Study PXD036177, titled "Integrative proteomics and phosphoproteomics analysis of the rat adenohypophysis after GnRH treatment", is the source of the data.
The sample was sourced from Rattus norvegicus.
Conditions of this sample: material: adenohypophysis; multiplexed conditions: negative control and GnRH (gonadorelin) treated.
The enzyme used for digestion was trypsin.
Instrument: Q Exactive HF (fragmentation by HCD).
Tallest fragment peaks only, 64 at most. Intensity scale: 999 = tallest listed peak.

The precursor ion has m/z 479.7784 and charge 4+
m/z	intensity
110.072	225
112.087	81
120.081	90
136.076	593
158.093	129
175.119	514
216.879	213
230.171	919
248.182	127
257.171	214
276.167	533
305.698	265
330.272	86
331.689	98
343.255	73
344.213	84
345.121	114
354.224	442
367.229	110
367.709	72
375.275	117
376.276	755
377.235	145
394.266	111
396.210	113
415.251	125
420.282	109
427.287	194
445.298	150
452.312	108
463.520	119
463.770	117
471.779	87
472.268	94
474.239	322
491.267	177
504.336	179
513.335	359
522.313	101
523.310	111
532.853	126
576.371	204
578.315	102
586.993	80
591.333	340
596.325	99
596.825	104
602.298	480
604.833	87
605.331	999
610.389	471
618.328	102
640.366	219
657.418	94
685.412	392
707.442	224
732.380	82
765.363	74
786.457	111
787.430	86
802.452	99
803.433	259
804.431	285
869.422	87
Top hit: [TMT6plex]-EDQYSK[TMT6plex]PPHK[TMT6plex]
Est. probability: 99%
Calculated monoisotopic mass: 1915.0772 Da
Precursor error: +3.8 ppm
Explained intensity: 52%
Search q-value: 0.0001
Order not shown by the fragments: E1-D2
Identified fragments:
ion	m/z
b6++	605.331
intact tag	230.171
y1	376.276
immonium Y	136.076
b3	602.298
y3	610.389
y4++	354.224
y2	513.335
b2	474.239
y3++	305.698
immonium H	110.072
y4	707.442
y2++	257.171
y6++	576.371
internal SK[TMT6plex]-H2O	427.287
internal SK[TMT6plex]	445.298
y5++	532.853
b6-H2O++ M+1	596.825
b6-H2O++	596.325
b4	765.363